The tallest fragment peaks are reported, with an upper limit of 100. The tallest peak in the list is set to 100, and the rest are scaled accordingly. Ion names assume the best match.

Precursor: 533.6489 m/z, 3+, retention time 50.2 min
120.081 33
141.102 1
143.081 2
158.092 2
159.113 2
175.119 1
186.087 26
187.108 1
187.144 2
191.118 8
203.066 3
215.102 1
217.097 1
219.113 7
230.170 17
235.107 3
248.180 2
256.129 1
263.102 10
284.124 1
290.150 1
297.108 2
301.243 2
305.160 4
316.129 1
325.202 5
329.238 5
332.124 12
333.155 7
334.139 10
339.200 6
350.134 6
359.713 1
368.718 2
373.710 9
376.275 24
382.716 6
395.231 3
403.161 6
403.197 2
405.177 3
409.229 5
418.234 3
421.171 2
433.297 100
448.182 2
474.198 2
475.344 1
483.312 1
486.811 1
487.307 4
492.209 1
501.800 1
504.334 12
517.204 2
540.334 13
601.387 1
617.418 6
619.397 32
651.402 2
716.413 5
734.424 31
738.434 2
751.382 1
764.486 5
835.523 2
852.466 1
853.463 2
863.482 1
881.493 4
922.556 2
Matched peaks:
120.081	imm(F)
230.170	intact tag
301.243	a1
329.238	b1
339.200	b5(2+)
373.710	b6-H2O(2+)
376.275	y1
382.716	b6(2+)
409.229	b7-H2O(2+)
418.234	b7(2+)
483.312	b3
487.307	y2-NH3
504.334	y2
540.334	b4
617.418	y3
764.486	y4
835.523	y5
922.556	y6
First choice: [TMT6plex]-VPGGHSAFLQK[TMT6plex] (0.90)
Formula: C68[13C]8H121N17[15N]2O18 | Precursor error: -6.1 ppm | Source protein: Endosulfine, isoform A (endos, Q9VUB8) | Organism: Drosophila melanogaster | Precursor neutral mass: 1597.925 Da | Residues the ladder does not order: P2-G3

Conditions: The sample under study is from Drosophila melanogaster. Experimental condition: run type: fraction series; strain: w1118; material: thorax (skeletal muscle), male; mixed conditions: age 1 week and 8 weeks; fraction: 7. Digestion of the proteins employed trypsin. Fragmentation: HCD; instrument: Orbitrap Fusion.